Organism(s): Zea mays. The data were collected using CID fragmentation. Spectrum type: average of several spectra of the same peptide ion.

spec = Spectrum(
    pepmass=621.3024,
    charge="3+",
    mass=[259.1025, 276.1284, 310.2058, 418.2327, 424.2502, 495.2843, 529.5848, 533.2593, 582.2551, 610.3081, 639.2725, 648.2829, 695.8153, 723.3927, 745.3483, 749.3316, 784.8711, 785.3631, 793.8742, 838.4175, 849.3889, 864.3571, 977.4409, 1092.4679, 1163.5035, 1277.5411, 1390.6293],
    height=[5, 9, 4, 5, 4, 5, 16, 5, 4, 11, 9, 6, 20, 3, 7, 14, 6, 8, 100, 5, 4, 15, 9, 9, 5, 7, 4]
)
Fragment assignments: 259.10 (b2-NH3), 276.13 (b2), 310.21 (internal PVI), 418.23 (y3), 424.25 (internal PVIN), 495.28 (internal PVINA), 529.58 (y14^3+), 533.26 (y4), 582.26 (y10^2+), 610.31 (internal PVINAD), 639.27 (y11^2+), 648.28 (y5), 695.82 (y12^2+), 745.35 (y13^2+), 749.33 (y6), 784.87 (y14-H2O^2+), 785.36 (y14-NH3^2+), 793.87 (y14^2+), 849.39 (b15-H2O^2+), 864.36 (y7), 977.44 (y8), 1092.47 (y9), 1163.50 (y10), 1277.54 (y11), 1390.63 (y12)
Proposed sequence: FQPVINADLDTDDDRK - 0.99
Modifications: none; Calculated mass: 1860.8854 Da; Intensity explained: 97%; Bonds covered: 12 of 15